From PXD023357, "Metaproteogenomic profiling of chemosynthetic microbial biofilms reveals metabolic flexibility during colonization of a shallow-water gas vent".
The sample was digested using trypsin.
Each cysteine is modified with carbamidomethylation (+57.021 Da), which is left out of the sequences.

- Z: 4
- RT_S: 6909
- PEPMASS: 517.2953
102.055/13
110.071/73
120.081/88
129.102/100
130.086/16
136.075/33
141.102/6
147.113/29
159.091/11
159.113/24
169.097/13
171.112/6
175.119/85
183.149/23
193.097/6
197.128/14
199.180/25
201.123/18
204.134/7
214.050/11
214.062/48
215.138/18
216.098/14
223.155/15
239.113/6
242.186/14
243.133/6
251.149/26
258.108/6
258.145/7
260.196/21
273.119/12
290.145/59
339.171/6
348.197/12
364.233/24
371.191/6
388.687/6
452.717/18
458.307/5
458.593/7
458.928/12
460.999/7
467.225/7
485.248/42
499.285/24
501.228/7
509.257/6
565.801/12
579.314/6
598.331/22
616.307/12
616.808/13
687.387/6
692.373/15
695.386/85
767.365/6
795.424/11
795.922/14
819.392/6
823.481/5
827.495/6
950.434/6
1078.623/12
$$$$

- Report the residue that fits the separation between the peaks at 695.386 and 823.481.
  They sit 128.095 apart, and that matches lysine (K) (residue mass 128.095).

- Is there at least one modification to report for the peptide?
  No reportable modification.

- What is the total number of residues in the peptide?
  Peptide length = 17 residues.

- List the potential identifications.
  LLHITDTHAQLKPIYFR (0.99)

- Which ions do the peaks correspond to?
  y1 +R at 175.119, y3 +YF at 485.248, y4 +I at 598.331, y5 +P at 695.386, y5++ at 348.197, y6 +K at 823.481, y11++ at 687.387, y11+++ at 458.593, y13++ +TD at 795.424, b3 +LLH at 364.233, b10++ at 565.801, a2 at 199.180, internal IT-H2O at 197.128, internal IT at 215.138, internal LH-CO at 223.155, internal TH at 239.113, internal LK at 242.186, internal LH at 251.149, internal HITD at 467.225, Imm-H at 110.071, Imm-F at 120.081, Imm-Y at 136.075, y11+++ M+1 at 458.928, y13++ M+1 at 795.922

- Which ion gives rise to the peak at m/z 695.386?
  The signal at m/z 695.386 corresponds to y5, namely the last 5 residues (PIYFR), charge 1+.